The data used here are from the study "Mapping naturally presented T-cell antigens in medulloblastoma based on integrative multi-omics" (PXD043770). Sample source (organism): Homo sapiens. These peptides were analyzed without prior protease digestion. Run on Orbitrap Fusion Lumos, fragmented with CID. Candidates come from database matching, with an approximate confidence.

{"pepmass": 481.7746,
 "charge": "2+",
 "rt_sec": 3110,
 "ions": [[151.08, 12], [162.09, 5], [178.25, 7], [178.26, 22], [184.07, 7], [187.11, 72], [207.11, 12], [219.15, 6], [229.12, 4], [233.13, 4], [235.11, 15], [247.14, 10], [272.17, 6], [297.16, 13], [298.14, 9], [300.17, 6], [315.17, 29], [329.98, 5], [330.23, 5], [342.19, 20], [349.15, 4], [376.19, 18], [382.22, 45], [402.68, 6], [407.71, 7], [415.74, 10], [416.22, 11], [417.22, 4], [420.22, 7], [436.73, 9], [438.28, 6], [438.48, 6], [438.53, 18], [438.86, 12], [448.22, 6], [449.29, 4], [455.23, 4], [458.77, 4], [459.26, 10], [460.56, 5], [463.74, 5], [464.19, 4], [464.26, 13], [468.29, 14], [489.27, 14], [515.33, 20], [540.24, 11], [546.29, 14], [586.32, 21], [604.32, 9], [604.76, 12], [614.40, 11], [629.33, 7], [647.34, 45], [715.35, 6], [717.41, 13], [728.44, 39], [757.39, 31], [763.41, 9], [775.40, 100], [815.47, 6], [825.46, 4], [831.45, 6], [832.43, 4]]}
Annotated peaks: a2 = 207.11; y2-NH3 = 229.12; b2 = 235.11; b3 = 349.15; b7-NH3²⁺ = 407.71; b7²⁺ = 416.22; a4 = 420.22; b4 = 448.22; y4 = 515.33; b5 = 604.32; y5 = 614.40; b6 = 717.41; y6 = 728.44; y7 = 815.47; b7 = 831.45
Plausible peptides:
1) FSNVRINL (firm, 99%)
Molecular formula: C43H71N13O12 | Bonds covered: 7 of 7 | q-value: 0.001 | Protein match: Caveolin-1 (CAV1, Q03135) | Residues: 167-174 | Organism: Homo sapiens | Order not shown by the fragments: none
Further peaks fit a co-eluting peptide: FVELGTQPA, 2+, precursor 481.25. Ions: y2 = 187.11; b2 = 247.14; y3 = 315.17; b3 = 376.19; b4 = 489.27; b5 = 546.29; y6 = 586.32; b6 = 647.34; b7 = 775.40